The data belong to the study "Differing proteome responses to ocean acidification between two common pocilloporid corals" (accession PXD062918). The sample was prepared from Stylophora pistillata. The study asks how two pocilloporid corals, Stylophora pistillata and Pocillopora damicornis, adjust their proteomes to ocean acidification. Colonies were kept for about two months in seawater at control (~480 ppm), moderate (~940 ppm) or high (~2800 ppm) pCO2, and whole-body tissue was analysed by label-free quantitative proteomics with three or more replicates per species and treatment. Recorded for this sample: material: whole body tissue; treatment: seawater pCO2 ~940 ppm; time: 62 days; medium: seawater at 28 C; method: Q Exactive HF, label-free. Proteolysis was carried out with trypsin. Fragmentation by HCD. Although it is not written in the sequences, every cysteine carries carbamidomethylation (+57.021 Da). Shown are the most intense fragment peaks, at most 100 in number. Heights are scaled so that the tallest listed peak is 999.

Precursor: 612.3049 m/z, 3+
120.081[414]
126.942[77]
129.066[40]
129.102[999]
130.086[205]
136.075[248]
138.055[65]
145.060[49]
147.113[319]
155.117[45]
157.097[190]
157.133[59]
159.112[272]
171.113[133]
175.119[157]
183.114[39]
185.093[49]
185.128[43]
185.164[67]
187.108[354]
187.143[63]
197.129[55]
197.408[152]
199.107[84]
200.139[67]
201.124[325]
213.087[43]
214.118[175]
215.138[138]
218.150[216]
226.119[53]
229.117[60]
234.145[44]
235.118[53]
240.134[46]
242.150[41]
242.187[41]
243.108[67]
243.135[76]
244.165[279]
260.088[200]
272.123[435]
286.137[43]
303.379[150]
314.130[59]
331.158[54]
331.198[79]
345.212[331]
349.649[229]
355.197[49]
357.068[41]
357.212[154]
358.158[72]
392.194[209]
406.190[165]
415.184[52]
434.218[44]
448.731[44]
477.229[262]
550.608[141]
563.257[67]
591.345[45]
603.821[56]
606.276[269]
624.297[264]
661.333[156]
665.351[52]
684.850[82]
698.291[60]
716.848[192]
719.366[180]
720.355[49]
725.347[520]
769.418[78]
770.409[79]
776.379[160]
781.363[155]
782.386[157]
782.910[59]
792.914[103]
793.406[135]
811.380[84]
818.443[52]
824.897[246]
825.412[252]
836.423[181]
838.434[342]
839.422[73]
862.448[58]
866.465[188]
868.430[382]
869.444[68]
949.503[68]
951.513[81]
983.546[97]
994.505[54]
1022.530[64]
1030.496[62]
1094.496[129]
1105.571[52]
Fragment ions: 147.113: y1, 234.145: y2, 434.218: y4, 606.276: y6, 719.366: y7, 1094.496: y10, 661.333: y12(2+), 782.386: y14(2+), 868.430: y16(2+), 157.097: b2, 272.123: b3, 130.086: y1-NH3, 716.848: y13-H2O(2+), 836.423: y16-CH4SO(2+), 838.434: b8-H2O, 839.422: b8-NH3, 951.513: b9-H2O, 129.102: a2, 286.137: GDI internal, 357.212: EVK internal, 358.158: DIE internal, 415.184: GDIE internal
Sequence: VGDIEVKDLM(+15.99)IGDEASK, 0.90
Modified residues: oxidation on M10; Elemental formula: C77H131N19O30S; Mass error: -5.5 ppm; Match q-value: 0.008; Protein: Actin-related protein 2-B (actr2-b, A0A2B4RKT5); Location: 82-98; Species: Stylophora pistillata; Residues the ladder does not order: I4-E5, V6-K7, D8-M10, G12-D13, E14-A15